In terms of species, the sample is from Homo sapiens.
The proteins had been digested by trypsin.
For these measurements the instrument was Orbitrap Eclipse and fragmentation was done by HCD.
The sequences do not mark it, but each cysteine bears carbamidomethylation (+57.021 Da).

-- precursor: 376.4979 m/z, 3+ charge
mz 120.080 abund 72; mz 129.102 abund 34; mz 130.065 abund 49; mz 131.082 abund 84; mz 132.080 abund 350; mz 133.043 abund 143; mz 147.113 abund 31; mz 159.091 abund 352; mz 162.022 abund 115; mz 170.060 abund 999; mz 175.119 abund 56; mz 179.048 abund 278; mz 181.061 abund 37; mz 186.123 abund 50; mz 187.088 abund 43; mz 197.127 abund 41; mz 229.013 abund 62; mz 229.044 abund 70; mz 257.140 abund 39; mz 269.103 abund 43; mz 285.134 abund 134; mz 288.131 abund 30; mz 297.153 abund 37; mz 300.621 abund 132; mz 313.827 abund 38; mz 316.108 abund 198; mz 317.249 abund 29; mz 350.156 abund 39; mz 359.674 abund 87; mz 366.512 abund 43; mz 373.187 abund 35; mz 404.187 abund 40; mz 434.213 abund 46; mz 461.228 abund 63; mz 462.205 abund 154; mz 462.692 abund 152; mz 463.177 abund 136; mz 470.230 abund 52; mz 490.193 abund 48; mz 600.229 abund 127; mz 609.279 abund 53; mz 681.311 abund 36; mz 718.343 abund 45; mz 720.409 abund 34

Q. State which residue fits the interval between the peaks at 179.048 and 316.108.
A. A difference of 137.060 is observed; it matches histidine (H), residue mass 137.059.

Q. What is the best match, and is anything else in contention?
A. WQNVHFHC
ID confidence: very strong

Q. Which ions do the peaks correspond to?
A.
ion	m/z
y1	179.05
y2	316.11
y3	463.18
y4	600.23
y4(2+)	300.62
y5(2+)	350.16
y7-NH3(2+)	462.69
F immonium	120.08
C(cam) immonium	133.04
W immonium	159.09

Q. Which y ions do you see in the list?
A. y1, y2, y3, y4 and y5.